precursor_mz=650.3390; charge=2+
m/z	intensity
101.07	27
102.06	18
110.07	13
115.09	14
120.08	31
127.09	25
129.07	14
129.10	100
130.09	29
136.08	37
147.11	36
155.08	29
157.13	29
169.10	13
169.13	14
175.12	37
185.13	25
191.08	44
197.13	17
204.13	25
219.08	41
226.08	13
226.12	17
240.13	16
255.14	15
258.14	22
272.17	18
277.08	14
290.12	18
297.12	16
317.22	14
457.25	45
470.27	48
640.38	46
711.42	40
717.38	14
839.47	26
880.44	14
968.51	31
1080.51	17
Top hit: ALM[+15.9949]EQAGLPTPR (almost certain, 99%)
Modifications: oxidation on M3; Theoretical neutral mass: 1298.6653 Da; Mass error: -1.4 ppm; Bonds covered: 8 of 11; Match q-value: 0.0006; Protein: ATP-grasp domain-containing protein (D9Q98_003518, A0A9D4TSP6); Residues: 278-289; Species: Chlorella vulgaris; Observed mass: 1298.663 Da; Order not shown by the fragments: A1-L2, G7-L8, P9-T10
Matched peaks:
101.07: Q immonium
102.06: E immonium
157.13: a2
175.12: y1
185.13: b2
255.14: y2-NH3
272.17: y2
470.27: y4
640.38: y6
711.42: y7
839.47: y8
968.51: y9

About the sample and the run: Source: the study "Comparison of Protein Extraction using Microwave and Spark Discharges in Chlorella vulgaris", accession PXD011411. Organism(s): Chlorella vulgaris. Conditions of this sample: material: whole cells; treatment: spark discharge; extract: pellet; time: directly processed. Proteolysis: trypsin. The mass spectrometer used was Q Exactive, with HCD as the fragmentation method.